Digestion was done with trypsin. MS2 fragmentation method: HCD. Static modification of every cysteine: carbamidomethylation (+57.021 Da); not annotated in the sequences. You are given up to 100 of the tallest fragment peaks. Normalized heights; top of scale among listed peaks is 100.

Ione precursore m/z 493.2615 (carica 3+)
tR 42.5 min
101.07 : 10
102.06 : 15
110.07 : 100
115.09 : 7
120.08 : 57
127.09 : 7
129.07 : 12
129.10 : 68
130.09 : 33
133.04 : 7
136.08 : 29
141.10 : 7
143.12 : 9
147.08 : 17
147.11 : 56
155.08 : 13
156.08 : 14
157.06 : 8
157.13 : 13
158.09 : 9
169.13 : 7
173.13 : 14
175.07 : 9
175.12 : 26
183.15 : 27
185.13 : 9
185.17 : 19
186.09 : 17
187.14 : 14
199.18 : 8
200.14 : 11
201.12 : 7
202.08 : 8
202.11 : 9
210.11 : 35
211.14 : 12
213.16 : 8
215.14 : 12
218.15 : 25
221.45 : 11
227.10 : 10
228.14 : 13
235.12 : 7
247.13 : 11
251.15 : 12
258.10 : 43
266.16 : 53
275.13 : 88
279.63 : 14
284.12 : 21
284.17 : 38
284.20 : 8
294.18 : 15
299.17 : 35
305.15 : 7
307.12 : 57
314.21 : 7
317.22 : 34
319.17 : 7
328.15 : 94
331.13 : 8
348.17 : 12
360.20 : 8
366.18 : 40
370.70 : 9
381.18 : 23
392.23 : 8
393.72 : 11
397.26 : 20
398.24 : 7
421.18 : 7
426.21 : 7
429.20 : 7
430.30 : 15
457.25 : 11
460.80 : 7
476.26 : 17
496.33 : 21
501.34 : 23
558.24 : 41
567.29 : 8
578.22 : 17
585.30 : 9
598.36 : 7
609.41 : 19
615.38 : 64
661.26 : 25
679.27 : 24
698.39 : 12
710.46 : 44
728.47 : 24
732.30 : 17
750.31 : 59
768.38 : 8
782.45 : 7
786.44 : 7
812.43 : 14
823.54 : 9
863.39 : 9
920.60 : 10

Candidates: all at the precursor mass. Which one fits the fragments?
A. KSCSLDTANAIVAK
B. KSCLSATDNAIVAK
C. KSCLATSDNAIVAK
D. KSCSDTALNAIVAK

D

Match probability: 99%
Assignments: y1-H2O = 129.10; y1-NH3 = 130.09; immonium C(cam) = 133.04; y1 = 147.11; y2-H2O = 200.14; y2-NH3 = 201.12; y2 = 218.15; internal-AIV = 284.20; internal-ALN = 299.17; y3 = 317.22; b6-H2O^2 = 331.13; a3 = 348.17; internal-NAIV = 398.24; y4 = 430.30; y5 = 501.34; b5 = 578.22; y6-NH3 = 598.36; y6 = 615.38; b6-H2O = 661.26; b6 = 679.27; y7 = 728.47; b7-H2O = 732.30; b7 = 750.31; b8 = 863.39
Probable co-eluting peptide: HHPGEPLTLVIHK, 3+, precursor 493.28. Ions: b2 = 275.13; y2 = 284.17; y3 = 397.26; b4 = 429.20; y4 = 496.33; b5 = 558.24; y5 = 609.41; y6 = 710.46; b7 = 768.38; y7 = 823.54; y8 = 920.60